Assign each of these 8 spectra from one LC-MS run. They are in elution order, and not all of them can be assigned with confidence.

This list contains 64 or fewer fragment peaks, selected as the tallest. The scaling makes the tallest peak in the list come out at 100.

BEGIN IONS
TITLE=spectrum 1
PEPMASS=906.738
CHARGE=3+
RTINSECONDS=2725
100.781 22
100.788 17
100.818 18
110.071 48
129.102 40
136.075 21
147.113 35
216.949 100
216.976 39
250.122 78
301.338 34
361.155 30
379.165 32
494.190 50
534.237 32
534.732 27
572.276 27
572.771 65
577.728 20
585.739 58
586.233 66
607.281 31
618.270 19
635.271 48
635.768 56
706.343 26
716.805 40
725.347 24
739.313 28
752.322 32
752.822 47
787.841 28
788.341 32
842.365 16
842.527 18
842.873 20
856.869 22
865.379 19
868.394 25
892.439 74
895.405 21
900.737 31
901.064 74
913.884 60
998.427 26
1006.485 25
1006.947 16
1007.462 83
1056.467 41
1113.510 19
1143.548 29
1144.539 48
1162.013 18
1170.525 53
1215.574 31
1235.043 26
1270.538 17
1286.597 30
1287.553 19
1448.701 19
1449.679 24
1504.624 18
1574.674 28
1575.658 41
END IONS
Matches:
1. NHRESNSNQCVYAAHN[+0.9840]SVVIDECK (80%)
2. something unlisted (20%)
Peak assignments: 110.07 H immonium; 129.10 y1-H2O; 136.08 Y immonium; 147.11 y1; 250.12 y2; 361.16 y3-H2O; 379.17 y3; 494.19 y4; 534.24 b9^2; 572.77 y10^2; 585.74 b10^2; 607.28 y5; 635.27 b11^2; 635.77 b11^2 13C; 706.34 y6; 716.81 b12^2; 725.35 y13^2; 752.32 b13^2; 752.82 b13^2 13C; 787.84 b14^2; 788.34 b14^2 13C; 892.44 y8; 900.74 precursor-H2O^3; 901.06 precursor-NH3^3; 913.88 b16^2; 998.43 b18-NH3^2; 1006.95 b18^2; 1007.46 y9; 1056.47 b19^2; 1144.54 y10; 1162.01 b21-NH3^2; 1170.53 b21^2; 1215.57 y11; 1235.04 b22^2; 1286.60 y12; 1449.68 y13; 1574.67 b14

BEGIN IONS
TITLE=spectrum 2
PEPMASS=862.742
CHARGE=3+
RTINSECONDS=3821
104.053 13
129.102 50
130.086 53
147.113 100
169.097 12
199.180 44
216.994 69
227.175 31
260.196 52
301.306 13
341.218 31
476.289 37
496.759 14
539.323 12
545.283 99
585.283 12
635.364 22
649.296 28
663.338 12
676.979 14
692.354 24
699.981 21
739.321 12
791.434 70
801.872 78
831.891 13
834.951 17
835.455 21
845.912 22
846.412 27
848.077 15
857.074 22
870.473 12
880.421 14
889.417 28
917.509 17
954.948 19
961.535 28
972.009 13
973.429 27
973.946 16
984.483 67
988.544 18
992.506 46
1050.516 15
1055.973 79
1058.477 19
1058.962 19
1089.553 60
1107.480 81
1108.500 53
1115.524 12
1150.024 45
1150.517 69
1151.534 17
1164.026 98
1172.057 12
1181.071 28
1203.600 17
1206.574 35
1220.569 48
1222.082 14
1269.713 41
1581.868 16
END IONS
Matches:
1. TRLQNQQN[+0.9840]GQRMYASMSDCLIK (95%)
PTMs: deamidation on N8 | Protein: Mitochondrial glutamate carrier 1 (Slc25a22, Q9D6M3)
Peak assignments: 104.05 M immonium; 129.10 y1-H2O; 130.09 y1-NH3; 147.11 y1; 199.18 LI-CO internal; 227.18 LI internal; 260.20 y2; 476.29 y4; 585.28 b10^2; 663.34 b11^2; 801.87 y14^2; 845.91 b14^2; 846.41 b14^2 13C; 857.07 precursor-NH3^3; 880.42 b15-H2O^2; 889.42 b15^2; 954.95 b16^2; 984.48 b8; 1055.97 b18^2; 1107.48 b19^2; 1108.50 y19^2; 1164.03 b20^2; 1220.57 b21^2

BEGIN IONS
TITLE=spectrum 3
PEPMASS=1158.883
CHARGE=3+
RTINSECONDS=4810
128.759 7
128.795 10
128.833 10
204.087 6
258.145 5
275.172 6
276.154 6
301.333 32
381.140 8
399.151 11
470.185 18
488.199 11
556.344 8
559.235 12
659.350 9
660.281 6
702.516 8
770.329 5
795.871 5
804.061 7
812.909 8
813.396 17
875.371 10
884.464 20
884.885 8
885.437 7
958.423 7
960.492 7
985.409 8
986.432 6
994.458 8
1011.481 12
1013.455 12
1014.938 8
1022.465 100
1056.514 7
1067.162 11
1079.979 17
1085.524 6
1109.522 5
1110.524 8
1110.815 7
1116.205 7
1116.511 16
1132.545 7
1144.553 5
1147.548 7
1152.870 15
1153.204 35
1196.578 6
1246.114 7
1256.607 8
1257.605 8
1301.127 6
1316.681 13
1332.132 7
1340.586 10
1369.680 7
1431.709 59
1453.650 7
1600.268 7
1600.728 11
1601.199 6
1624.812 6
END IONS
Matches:
1. TNRLAELEEFIN[+0.9840]GPNNAHIQQVGDRCYDEK (90%)
PTMs: deamidation on N12 | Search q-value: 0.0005
Peak assignments: 258.15 y2-H2O; 276.15 y2; 795.87 y13^2; 985.41 y8; 1011.48 b18^2; 1013.46 y18-H2O^2; 1022.47 y18^2; 1056.51 b9; 1079.98 y19^2; 1152.87 precursor-H2O^3; 1153.20 precursor-NH3^3; 1316.68 b11; 1340.59 y11; 1431.71 b12; 1453.65 y12; 1600.27 b28^2

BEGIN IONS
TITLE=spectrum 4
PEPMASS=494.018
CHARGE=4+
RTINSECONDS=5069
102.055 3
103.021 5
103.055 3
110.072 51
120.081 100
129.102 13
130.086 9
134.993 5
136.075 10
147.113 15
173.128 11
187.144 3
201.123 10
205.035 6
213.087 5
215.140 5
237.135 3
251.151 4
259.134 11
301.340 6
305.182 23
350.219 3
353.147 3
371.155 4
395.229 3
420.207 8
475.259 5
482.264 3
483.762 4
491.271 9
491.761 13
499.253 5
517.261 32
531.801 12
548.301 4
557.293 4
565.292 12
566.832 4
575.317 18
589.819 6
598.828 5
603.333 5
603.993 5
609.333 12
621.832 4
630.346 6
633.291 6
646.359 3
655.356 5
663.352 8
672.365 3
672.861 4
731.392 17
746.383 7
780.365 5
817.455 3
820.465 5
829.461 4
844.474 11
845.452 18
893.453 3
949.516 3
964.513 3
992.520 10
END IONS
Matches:
1. FP[+15.9949]RYAEIVHLTLPDGTK (65%)
2. something unlisted (35%)
Peak assignments: 102.06 E immonium; 110.07 H immonium; 120.08 F immonium; 129.10 y1-H2O; 130.09 y1-NH3; 136.08 Y immonium; 147.11 y1; 187.14 LT-CO internal; 213.09 PD internal; 215.14 LT internal; 237.14 VH internal; 251.15 HL internal; 259.13 y5^2; 305.18 y3; 350.22 IVH internal; 371.16 PDGT internal; 420.21 y4; 482.26 y9-H2O^2; 491.27 y9^2; 499.25 y5-H2O; 517.26 y5; 531.80 y10-H2O^2; 565.29 b9^2; 609.33 y16^3; 621.83 b10^2; 630.35 y6; 663.35 b11-H2O^2; 672.37 b11^2; 672.86 b11^2 13C; 731.39 y7; 746.38 P[+15.9949]RYAEI internal; 780.37 b6; 844.47 y8; 893.45 b7; 964.51 y9-NH3; 992.52 b8

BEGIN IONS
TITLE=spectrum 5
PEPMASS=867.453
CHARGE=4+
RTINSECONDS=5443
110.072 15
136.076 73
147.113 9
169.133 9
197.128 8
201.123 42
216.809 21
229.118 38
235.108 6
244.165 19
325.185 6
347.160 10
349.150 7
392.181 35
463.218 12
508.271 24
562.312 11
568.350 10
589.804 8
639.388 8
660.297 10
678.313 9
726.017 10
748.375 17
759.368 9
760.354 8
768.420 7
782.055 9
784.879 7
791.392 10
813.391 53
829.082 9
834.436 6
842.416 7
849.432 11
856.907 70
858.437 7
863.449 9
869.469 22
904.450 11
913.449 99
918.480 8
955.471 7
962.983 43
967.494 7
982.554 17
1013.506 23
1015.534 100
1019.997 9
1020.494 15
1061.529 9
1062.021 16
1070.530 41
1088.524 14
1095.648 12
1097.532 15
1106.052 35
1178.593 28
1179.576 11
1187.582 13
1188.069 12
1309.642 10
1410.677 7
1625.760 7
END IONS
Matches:
1. IW[+15.9949]HHTFYNELRVAPEEHPVLLTEAPLNPK (20%)
2. IWH[+15.9949]HTFYNELRVAPEEHPVLLTEAPLNPK (5%)
3. IWHH[+15.9949]TFYNELRVAPEEHPVLLTEAPLNPK (5%)
4. IWHHTFYNELRVAP[+15.9949]EEHPVLLTEAPLNPK (5%)
5. something unlisted (65%)
Localization is not certain.
Peak assignments (best match): 110.07 H immonium; 136.08 Y immonium; 147.11 y1; 244.17 y2; 325.19 PLN internal; 568.35 y5; 639.39 y6; 726.02 b17^3; 748.38 b11-H2O^2; 768.42 y7; 791.39 b19^3; 829.08 b20^3; 842.42 b13^2; 869.47 y8; 955.47 b15^2; 982.55 y9; 1020.00 b16^2; 1020.49 b16^2 13C; 1088.52 b17^2; 1095.65 y10

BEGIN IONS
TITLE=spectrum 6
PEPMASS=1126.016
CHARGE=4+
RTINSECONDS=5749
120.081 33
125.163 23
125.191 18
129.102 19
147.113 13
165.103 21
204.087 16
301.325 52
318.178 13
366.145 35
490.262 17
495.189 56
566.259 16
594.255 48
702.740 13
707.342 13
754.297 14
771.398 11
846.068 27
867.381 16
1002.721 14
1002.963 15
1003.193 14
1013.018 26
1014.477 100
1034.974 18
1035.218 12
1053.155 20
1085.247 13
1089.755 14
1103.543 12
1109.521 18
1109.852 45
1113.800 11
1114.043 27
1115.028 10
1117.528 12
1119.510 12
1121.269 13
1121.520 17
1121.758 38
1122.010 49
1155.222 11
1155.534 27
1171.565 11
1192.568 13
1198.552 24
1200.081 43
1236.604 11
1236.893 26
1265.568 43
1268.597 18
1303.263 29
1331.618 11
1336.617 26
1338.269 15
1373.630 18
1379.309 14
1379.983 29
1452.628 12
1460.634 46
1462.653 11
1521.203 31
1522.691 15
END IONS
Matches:
1. FW[+31.9898]EVISDEHGIDPTGSYHGDSDLQLERINVYYNEATGNK (40%)
2. something unlisted (60%)
Peak assignments: 120.08 F immonium; 129.10 y1-H2O; 147.11 y1; 318.18 y3; 366.15 b2; 490.26 y5; 495.19 b3; 566.26 a4; 594.26 b4; 707.34 b5; 771.40 y13^2; 846.07 y22^3; 1013.02 y17^2; 1014.48 y27^3; 1109.52 y30^3; 1109.85 y30^3 13C; 1114.04 y19^2; 1121.52 precursor-H2O^4; 1121.76 precursor-NH3^4; 1122.01 precursor-NH3^4 13C; 1155.22 y31^3; 1171.57 y20^2; 1200.08 y21^2; 1265.57 y34^3; 1268.60 y22^2; 1303.26 y35^3; 1379.31 y37^3; 1460.63 b12; 1521.20 y27^2

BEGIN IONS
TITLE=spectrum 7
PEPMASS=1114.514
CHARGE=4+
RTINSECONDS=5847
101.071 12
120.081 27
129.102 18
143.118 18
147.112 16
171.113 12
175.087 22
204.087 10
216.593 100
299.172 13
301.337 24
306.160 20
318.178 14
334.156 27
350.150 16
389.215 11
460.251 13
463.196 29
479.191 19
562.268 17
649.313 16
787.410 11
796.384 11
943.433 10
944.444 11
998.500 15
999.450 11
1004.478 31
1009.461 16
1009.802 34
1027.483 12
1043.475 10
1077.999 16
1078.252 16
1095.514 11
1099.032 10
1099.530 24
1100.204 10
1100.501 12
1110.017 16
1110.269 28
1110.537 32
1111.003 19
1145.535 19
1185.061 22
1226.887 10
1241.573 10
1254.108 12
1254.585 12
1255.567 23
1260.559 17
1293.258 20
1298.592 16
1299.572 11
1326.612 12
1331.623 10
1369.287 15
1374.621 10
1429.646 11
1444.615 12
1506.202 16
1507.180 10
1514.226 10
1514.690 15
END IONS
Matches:
1. FWEVISDEH[+15.9949]GIDPTGSYHGDSDLQLERINVYYNEAAGNK (20%)
2. FW[+15.9949]EVISDEHGIDPTGSYHGDSDLQLERINVYYNEAAGNK (5%)
3. FWEVISDEHGIDPTGSYH[+15.9949]GDSDLQLERINVYYNEAAGNK (5%)
4. FWEVISDEHGIDP[+15.9949]TGSYHGDSDLQLERINVYYNEAAGNK (5%)
5. something unlisted (65%)
Localization is not certain.
Peak assignments (best match): 101.07 Q immonium; 120.08 F immonium; 129.10 y1-H2O; 147.11 y1; 306.16 a2; 318.18 y3; 334.16 b2; 389.22 y4; 460.25 y5; 463.20 b3; 562.27 b4; 1004.48 y27^3; 1099.03 y19^2; 1099.53 y30^3; 1110.02 precursor-H2O^4; 1110.27 precursor-NH3^4; 1110.54 y10-H2O; 1185.06 y21^2; 1298.59 y35^3; 1326.61 y23-NH3^2; 1331.62 y36^3; 1374.62 y37^3; 1444.62 b12; 1506.20 y27^2

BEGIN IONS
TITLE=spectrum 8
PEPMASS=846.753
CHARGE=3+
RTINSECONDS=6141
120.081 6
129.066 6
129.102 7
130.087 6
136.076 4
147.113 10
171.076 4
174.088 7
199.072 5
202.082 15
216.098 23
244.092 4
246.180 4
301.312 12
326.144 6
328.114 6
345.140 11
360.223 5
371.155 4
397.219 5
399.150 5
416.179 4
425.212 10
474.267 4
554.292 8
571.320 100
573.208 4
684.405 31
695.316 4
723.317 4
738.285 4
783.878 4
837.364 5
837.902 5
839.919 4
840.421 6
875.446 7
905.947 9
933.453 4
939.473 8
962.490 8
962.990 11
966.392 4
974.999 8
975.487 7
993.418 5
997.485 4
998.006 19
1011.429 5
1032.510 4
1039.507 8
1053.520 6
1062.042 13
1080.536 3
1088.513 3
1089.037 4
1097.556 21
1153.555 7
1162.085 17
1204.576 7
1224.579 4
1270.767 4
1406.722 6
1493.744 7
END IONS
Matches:
1. TNEAQAIETARAWTRLYAMNN[+0.9840]I (20%)
2. TNEAQAIETARAWTRLYAMN[+0.9840]NI (15%)
3. something unlisted (65%)
Localization is not certain.
Peak assignments (best match): 136.08 Y immonium; 199.07 b2-NH3; 216.10 b2; 328.11 b3-NH3; 345.14 b3; 399.15 b4-NH3; 416.18 b4; 905.95 y15^2; 962.49 y16^2; 962.99 y16^2 13C; 998.01 y17^2; 1053.52 y18-NH3^2; 1062.04 y18^2; 1080.54 b19-H2O^2; 1089.04 y19-NH3^2; 1097.56 y19^2; 1153.56 y20-NH3^2; 1162.09 y20^2

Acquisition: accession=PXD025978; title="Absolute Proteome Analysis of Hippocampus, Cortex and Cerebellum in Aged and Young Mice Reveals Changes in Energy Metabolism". The biological source of the sample is Mus musculus. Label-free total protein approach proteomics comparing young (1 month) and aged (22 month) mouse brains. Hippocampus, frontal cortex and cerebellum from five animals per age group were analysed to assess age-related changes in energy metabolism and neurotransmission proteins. Sample details: strain: C57BL/10J; extract: SDS lysate, MED FASP LysC and trypsin digest. Proteins were digested with trypsin. MS instrument: Q Exactive HF | fragmentation: HCD.